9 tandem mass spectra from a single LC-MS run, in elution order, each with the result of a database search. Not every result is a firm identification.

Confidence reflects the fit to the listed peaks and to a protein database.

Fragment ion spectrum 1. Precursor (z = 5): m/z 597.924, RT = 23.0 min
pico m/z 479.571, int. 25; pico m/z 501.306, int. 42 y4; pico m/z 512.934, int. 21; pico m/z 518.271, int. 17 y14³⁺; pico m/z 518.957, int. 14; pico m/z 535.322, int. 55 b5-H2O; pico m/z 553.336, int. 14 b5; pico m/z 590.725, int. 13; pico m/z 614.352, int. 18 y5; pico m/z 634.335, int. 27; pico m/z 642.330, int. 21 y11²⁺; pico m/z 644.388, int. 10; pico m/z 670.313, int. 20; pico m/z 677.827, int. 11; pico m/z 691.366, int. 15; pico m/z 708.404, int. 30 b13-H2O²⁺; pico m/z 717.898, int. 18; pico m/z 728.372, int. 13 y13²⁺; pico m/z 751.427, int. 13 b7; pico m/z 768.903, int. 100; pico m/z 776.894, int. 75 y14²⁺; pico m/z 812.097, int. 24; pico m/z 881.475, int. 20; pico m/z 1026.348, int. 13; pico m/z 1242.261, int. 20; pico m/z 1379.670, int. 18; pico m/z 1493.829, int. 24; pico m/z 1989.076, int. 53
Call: EVKPVPTKPVTQEPTAPKEDEAP(ox)PKEK
Posterior probability: 0.35
Not ruled out: something else (0.65)

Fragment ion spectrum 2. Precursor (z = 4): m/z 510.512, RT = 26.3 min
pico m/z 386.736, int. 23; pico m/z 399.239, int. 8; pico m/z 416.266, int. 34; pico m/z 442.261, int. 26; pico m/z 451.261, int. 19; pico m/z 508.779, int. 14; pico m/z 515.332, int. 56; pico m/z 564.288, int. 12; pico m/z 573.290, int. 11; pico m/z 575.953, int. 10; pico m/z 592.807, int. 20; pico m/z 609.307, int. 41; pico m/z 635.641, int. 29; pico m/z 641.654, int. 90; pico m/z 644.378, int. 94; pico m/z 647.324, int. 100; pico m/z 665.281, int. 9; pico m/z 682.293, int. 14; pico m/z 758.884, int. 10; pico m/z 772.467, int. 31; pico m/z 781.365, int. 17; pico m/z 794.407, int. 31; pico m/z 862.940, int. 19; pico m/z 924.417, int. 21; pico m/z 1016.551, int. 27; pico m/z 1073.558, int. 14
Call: unknown

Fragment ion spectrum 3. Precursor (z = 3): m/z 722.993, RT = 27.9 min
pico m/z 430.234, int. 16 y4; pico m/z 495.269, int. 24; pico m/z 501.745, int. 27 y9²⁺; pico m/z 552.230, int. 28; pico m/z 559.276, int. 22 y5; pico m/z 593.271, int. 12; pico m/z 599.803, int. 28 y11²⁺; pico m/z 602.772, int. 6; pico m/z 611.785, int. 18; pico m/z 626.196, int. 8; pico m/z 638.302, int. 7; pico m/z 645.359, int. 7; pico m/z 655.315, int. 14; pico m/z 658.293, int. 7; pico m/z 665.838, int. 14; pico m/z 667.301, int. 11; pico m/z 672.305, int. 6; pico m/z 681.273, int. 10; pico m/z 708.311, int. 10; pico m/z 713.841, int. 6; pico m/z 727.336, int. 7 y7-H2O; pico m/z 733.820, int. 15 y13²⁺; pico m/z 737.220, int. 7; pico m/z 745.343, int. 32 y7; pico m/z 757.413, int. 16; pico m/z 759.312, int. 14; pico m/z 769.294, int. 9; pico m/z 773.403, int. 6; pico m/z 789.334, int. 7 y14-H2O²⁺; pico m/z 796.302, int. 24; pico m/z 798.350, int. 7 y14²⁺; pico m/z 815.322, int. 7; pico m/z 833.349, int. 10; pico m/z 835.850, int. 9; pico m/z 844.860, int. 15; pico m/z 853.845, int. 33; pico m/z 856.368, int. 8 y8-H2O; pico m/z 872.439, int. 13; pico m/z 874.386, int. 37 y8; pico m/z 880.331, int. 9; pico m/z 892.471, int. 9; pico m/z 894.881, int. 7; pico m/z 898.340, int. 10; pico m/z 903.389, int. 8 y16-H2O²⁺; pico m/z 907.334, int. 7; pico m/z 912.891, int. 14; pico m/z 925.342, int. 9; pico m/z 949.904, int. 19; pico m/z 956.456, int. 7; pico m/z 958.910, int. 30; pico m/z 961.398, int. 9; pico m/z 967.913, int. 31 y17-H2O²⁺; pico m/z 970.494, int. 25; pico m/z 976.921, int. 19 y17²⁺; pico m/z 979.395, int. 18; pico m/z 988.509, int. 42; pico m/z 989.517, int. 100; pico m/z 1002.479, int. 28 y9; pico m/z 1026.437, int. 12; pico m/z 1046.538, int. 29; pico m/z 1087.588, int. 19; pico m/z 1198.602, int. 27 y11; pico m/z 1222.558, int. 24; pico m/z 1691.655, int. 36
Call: TIEVEEDEPVKEGEEGEPK plus an aluminium ion in place of three protons (+23.958 Da), site not determined
Posterior probability: 0.90
Not ruled out: none

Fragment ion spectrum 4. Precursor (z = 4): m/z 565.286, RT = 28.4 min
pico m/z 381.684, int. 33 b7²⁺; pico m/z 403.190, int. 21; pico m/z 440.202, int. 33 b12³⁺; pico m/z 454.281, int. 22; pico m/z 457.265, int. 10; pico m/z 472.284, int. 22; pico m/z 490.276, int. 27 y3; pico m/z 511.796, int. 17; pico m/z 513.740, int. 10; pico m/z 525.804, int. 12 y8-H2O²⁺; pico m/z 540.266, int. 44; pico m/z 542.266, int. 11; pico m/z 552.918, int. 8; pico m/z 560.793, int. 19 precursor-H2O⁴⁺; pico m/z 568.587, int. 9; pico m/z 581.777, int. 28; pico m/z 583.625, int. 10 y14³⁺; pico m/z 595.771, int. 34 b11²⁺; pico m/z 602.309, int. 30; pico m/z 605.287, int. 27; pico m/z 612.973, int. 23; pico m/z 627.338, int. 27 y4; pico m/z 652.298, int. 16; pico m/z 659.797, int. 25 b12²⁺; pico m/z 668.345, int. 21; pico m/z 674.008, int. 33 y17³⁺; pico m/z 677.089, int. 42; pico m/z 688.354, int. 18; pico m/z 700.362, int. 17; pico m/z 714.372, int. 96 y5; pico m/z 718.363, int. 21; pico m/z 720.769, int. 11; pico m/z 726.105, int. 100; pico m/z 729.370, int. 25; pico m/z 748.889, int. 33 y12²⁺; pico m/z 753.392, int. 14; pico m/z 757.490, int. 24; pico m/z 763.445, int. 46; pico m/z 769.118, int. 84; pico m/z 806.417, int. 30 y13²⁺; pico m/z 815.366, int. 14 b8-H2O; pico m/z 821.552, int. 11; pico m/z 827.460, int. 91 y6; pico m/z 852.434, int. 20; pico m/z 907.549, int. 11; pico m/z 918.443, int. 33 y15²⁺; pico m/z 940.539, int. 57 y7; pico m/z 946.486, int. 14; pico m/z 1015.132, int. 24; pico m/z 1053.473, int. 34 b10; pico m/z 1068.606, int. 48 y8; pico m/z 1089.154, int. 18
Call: THAISHDAGYHQLISHW(ox)LR
Posterior probability: 0.70
Not ruled out: something else (0.30)

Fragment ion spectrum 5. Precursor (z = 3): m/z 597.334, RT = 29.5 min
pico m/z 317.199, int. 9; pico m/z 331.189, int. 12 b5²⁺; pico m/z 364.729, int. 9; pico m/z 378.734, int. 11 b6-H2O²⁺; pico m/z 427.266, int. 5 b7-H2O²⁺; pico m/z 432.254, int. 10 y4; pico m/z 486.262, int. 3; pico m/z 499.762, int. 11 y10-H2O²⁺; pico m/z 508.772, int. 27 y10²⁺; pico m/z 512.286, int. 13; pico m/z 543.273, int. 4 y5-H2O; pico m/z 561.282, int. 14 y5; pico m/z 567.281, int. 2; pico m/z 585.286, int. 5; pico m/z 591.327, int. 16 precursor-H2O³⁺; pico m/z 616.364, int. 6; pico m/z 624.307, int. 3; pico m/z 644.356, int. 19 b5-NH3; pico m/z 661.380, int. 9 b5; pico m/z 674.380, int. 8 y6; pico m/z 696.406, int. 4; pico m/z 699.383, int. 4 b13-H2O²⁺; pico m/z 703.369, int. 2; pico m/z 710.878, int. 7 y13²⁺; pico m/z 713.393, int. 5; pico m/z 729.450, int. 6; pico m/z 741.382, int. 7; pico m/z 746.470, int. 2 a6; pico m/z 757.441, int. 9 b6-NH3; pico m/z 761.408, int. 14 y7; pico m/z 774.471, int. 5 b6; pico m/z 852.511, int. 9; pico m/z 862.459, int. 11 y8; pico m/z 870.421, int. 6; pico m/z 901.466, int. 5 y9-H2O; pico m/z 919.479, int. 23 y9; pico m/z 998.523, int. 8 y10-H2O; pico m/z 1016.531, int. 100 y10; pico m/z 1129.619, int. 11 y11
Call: QKLPH(cam)LPGTSIEGVEK
Posterior probability: 0.55
Not ruled out: QK(cam)LPHLPGTSIEGVEK (0.15); something else (0.30)

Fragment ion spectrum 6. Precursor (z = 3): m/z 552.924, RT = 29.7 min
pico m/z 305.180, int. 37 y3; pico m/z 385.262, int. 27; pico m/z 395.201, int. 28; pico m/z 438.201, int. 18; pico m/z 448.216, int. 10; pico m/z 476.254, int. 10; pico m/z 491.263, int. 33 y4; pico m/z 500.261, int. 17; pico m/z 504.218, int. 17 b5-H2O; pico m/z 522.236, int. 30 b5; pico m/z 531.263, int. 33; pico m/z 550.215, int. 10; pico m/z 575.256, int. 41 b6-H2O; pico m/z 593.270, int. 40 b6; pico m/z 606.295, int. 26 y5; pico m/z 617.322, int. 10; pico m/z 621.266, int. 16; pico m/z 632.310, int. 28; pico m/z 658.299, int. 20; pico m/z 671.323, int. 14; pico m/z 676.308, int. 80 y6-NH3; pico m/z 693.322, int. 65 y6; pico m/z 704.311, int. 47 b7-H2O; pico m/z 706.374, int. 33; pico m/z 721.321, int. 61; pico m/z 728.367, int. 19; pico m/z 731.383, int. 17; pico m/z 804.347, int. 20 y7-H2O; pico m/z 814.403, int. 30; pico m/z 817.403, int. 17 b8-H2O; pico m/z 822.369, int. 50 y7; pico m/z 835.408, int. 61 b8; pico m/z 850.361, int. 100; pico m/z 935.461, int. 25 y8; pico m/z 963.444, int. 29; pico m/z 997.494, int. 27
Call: HTPEGAT(fo)LESDWSAK
Posterior probability: 0.55
Not ruled out: HTPEGATLES(fo)DWSAK (0.05); something else (0.40)

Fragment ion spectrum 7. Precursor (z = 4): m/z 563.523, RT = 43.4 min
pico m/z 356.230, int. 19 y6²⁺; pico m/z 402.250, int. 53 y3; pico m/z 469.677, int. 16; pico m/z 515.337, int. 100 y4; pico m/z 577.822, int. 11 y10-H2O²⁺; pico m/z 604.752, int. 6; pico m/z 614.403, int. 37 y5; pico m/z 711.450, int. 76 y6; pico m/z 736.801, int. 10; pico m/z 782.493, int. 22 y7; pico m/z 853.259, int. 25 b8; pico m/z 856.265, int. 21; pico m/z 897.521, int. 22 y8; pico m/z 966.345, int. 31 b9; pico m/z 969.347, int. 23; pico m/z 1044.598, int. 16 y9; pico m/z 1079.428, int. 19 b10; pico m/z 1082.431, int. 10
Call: ALGEAQDDILQFDAPVLINR + an iron(III) ion in place of three protons (+52.911 Da) (site open)
Posterior probability: 0.90
Not ruled out: none

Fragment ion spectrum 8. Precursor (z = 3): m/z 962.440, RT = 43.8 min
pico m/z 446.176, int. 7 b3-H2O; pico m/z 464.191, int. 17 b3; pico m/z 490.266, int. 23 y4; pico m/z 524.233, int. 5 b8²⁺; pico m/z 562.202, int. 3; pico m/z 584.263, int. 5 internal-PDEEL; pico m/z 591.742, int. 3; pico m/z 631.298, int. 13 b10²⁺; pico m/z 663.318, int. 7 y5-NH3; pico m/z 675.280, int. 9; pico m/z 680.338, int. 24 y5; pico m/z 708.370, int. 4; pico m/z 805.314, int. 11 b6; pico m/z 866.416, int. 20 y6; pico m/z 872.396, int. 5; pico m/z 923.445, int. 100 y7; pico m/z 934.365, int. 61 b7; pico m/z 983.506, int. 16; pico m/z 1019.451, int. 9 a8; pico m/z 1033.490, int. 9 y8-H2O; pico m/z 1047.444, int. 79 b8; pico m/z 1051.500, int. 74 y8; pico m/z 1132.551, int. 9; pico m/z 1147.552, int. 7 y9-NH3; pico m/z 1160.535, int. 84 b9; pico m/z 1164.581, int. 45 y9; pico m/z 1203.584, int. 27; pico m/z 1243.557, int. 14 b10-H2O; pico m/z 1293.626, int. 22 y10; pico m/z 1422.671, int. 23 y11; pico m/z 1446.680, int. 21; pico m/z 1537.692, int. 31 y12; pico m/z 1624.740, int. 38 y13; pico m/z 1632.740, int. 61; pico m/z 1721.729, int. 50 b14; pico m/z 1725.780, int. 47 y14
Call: HYYPDEELITSDEELQGWW(kyn)SEVR
Posterior probability: 0.90
Not ruled out: none
Modified residues: oxidation to kynurenine on W19; Formula: C129H181N31O45; Matched intensity: 84%; Order not fixed by the main ion series: H1-Y3, P4-E6, S20-R23

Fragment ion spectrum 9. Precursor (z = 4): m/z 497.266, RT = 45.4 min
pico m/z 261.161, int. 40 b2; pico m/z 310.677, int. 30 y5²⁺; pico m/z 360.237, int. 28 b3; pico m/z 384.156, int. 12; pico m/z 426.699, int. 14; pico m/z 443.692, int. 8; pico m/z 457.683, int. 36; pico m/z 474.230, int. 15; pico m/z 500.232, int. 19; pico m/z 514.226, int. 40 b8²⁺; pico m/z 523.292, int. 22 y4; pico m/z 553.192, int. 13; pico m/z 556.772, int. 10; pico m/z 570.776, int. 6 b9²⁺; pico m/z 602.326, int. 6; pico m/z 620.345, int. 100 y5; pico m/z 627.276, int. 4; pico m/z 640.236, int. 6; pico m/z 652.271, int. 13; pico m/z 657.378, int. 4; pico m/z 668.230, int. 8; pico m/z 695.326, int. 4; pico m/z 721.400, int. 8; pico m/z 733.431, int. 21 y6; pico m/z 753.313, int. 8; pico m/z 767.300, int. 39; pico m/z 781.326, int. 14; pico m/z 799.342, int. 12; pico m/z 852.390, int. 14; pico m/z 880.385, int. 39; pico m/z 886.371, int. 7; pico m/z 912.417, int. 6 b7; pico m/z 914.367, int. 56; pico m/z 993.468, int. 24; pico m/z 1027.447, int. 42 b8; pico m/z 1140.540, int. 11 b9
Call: LFVLDYHDLLLPYVNK and an aluminium ion in place of three protons (+23.958 Da), position not fixed by the fragments
Posterior probability: 0.40
Not ruled out: something else (0.60)

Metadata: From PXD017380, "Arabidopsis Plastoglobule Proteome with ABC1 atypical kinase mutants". The sample comes from Arabidopsis thaliana. The sample: strain: Col-0; time: 2.5 weeks growth; medium: soil, 16 hour photoperiod. Cleavage enzyme: trypsin. The measurements were made on Q Exactive.